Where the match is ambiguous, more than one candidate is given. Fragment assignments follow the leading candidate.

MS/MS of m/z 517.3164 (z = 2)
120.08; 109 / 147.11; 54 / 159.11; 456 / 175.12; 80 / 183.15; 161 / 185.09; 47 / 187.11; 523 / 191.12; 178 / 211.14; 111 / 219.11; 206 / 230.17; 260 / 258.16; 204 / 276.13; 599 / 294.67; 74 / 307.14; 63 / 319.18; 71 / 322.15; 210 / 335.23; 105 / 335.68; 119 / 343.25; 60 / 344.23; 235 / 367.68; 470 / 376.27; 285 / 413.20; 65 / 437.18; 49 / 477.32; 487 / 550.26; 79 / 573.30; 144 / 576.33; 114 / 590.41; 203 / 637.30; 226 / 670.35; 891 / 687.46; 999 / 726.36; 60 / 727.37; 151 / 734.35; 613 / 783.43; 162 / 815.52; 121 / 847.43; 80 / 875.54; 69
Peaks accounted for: imm F (120.08) | a2 (191.12) | b2 (219.11) | whole tag (230.17) | b3 (276.13) | y4-H2O++ (335.23) | y4++ (344.23) | y1 (376.27) | y2 (477.32) | y3 (590.41) | y4 (687.46) | y6 (815.52)
Rank 1: AFGAPLTK(+229.16)
Estimated confidence: near certain, 99%
Chemical formula: C46[13C]4H81N10[15N]O12
Precursor mass error: +1.1 ppm
Intensity explained: 41%
Bond coverage: 6 of 7
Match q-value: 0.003
Observed mass: 1032.618 Da

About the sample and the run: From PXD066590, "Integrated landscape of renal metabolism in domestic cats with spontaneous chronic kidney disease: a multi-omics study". This one is from Felis catus. Sample conditions: material: kidney cortex. The proteins were cleaved with trypsin. MS used: Orbitrap Fusion Lumos.